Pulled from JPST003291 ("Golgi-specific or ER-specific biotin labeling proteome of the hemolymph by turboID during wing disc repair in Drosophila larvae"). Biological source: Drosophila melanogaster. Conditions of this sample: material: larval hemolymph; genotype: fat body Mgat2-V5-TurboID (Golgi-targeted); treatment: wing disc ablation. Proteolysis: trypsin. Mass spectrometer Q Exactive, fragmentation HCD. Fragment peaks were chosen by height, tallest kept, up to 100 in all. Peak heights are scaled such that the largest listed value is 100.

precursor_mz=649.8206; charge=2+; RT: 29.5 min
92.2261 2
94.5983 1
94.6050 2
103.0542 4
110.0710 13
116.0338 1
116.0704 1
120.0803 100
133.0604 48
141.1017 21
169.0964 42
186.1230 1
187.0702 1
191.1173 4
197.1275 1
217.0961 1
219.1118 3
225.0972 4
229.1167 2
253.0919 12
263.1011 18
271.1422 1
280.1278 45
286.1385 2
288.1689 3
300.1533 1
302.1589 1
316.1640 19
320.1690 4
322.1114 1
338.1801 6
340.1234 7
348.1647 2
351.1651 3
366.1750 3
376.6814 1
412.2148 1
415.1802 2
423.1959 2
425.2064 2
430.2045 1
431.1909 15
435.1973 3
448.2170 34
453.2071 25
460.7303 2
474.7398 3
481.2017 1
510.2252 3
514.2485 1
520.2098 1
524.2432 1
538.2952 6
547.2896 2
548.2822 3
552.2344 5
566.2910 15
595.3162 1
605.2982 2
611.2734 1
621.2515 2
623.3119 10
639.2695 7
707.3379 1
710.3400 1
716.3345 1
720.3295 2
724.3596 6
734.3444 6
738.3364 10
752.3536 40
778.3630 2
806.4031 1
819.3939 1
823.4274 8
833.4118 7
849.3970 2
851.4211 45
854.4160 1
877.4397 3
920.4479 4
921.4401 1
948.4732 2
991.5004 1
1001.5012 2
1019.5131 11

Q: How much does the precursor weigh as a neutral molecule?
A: 1297.627 Da, i.e. (m/z − 1.00728) × 2.

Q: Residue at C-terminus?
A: N (asparagine).

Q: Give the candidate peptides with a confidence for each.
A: LSHDLGEVPAFN (prob. 99%)

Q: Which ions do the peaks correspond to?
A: y1 at 133.06 | y2 at 280.13 | y3 at 351.17 | y4 at 448.22 | y5 at 547.29 | b3 at 338.18 | b4 at 453.21 | b5 at 566.29 | b6 at 623.31 | b7 at 752.35 | b7 2+ at 376.68 | b8 at 851.42 | b9 at 948.47 | b9 2+ at 474.74 | b10 at 1019.51 | y1-NH3 at 116.03 | y2-NH3 at 263.10 | y4-H2O at 430.20 | y4-NH3 at 431.19 | b3-H2O at 320.17 | b4-H2O at 435.20 | b5-H2O at 548.28 | b6-H2O at 605.30 | b7-H2O at 734.34 | b8-H2O at 833.41 | b10-H2O at 1001.50 | a5 at 538.30 | a6 at 595.32 | a7 at 724.36 | a8 at 823.43 | internal PA-CO at 141.10 | internal PA at 169.10 | internal GE at 187.07 | internal AF-CO at 191.12 | internal VP at 197.13 | internal AF at 219.11 | internal SH at 225.10 | internal DL at 229.12 | internal HD at 253.09 | internal DLG at 286.14 | internal LGE at 300.15 | internal PAF at 316.16 | internal SHD-H2O at 322.11 | internal SHD at 340.12 | internal HDL at 366.18 | internal DLGE at 415.18 | internal HDLG at 423.20 | imm(H) at 110.07 | imm(F) at 120.08

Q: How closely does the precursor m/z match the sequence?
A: Since the calculated m/z is 649.8224, the error works out to -2.8 ppm.